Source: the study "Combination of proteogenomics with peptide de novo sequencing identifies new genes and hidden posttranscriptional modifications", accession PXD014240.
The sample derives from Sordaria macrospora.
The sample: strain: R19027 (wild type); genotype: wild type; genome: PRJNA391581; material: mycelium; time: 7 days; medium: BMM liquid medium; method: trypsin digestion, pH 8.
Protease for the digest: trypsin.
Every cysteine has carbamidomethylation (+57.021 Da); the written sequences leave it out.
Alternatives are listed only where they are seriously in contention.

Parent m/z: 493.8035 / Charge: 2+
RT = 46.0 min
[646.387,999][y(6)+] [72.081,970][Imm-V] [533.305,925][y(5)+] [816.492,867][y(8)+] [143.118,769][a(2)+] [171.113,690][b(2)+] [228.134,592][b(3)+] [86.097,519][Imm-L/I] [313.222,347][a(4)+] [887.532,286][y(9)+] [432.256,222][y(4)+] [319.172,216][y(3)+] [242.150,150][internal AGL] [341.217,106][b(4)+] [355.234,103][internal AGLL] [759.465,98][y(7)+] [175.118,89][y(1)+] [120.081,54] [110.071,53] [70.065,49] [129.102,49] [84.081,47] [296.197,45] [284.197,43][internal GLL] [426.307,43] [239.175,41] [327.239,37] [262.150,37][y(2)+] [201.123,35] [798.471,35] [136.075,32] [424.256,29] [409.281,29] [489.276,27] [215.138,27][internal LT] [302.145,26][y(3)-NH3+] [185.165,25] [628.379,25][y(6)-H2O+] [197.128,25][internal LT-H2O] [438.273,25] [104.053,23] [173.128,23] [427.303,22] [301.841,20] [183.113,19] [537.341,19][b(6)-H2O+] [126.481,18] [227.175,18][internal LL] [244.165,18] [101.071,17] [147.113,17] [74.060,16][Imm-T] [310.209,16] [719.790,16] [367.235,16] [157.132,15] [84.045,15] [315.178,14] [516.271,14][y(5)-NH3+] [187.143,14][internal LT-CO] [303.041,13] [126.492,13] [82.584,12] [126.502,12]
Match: VAGLLTIGSR
Probability: 99%
PTMs: none | Chemical formula: C43H79N13O13 | Calculated mass: 985.5920 Da | Error: +0.4 ppm | Cleavages seen: 9 of 9 | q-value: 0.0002 | Species: Sordaria macrospora | Observed mass: 985.592 Da